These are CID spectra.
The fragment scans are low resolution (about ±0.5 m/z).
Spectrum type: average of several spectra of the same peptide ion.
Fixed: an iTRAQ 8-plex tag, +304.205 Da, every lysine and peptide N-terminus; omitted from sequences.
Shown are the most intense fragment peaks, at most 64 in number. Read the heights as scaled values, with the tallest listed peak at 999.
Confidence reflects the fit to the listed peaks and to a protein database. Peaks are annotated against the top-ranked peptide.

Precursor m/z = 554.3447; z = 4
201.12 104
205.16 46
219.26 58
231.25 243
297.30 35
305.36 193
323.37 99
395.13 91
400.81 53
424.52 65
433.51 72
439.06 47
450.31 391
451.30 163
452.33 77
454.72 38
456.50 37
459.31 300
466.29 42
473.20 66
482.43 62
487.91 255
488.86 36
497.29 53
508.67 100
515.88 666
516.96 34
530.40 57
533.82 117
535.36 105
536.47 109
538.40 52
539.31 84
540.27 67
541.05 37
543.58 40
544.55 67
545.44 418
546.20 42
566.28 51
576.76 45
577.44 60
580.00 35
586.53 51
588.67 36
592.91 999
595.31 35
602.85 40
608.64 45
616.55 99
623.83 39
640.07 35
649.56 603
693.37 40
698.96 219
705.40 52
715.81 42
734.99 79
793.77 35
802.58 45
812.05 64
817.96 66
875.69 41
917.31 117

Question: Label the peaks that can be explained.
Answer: 487.91 (y6²⁺); 544.55 (y7²⁺); 592.91 (y8²⁺); 649.56 (y9²⁺); 698.96 (y10²⁺); 616.55 (b3); 459.31 (b6²⁺); 515.88 (b7²⁺); 535.36 (y7-H2O²⁺)

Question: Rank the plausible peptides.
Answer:
  VLVTTVIPLPPAEEK: almost certain